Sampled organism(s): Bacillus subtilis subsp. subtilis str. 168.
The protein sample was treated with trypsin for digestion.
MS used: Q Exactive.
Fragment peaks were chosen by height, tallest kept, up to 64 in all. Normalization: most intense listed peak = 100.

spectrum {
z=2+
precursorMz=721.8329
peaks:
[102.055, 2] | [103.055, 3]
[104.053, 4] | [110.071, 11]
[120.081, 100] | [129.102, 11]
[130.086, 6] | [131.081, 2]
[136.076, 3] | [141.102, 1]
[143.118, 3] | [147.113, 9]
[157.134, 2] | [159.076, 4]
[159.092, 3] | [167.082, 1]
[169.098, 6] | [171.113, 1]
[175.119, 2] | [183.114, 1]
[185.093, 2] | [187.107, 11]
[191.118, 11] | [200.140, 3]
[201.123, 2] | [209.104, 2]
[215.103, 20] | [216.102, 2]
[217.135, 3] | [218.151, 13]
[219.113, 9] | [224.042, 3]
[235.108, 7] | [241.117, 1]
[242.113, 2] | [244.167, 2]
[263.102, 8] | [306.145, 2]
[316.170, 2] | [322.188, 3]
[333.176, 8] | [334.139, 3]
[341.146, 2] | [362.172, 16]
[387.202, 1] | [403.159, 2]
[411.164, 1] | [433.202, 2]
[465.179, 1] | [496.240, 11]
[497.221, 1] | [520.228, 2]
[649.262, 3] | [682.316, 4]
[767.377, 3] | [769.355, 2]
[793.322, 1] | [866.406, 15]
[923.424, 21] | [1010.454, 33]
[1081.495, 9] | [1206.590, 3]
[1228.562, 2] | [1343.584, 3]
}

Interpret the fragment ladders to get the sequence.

The 2+ precursor ion, m/z 721.8329, has neutral mass 1441.651 Da.

From a start of water plus a proton (19.018), the y ions read from the C-terminal end:
y1 147.113: +128.095 = K
y2 218.151: +71.038 = A
y3 333.176: +115.025 = D
y4 496.240: +163.064 = Y
y5 682.316: +186.076 = W
y6 769.355: +87.039 = S
y7 866.406: +97.051 = P
y8 923.424: +57.018 = G
y9 1010.454: +87.030 = S
y10 1081.495: +71.041 = A
y11 1228.562: +147.067 = F
y12 1343.584: +115.022 = D
The last y ion falls 99.07 short of MH+, which corresponds to V

b fragments, read from the N-terminus, starting with one proton (1.007):
b2 215.103: +214.096 = maybe D + V; order not shown
b3 362.172: +147.069 = F
b4 433.202: +71.030 = A

The peptide VDFASGPSWYDAK is the match, with a theoretical mass of 1441.651 Da.

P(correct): 99%
Peak identities: 147.113 y1 | 218.151 y2 | 333.176 y3 | 496.240 y4 | 682.316 y5 | 769.355 y6 | 866.406 y7 | 923.424 y8 | 1010.454 y9 | 1081.495 y10 | 1228.562 y11 | 1343.584 y12 | 215.103 b2 | 362.172 b3 | 433.202 b4 | 129.102 y1-H2O | 130.086 y1-NH3 | 200.140 y2-H2O | 201.123 y2-NH3 | 497.221 y9-NH3^2+ | 187.107 a2 | 131.081 int(AS-CO) | 159.076 int(AS) | 167.082 int(PS-H2O) | 185.093 int(PS) | 191.118 int(FA-CO) | 219.113 int(FA) | 235.108 int(DF-CO) | 242.113 int(SGP) | 263.102 int(DF) | 306.145 int(FAS) | 334.139 int(DFA) | 465.179 int(WYD) | 649.262 int(PSWYD) | 120.081 Imm-F | 136.076 Imm-Y | 159.092 Imm-W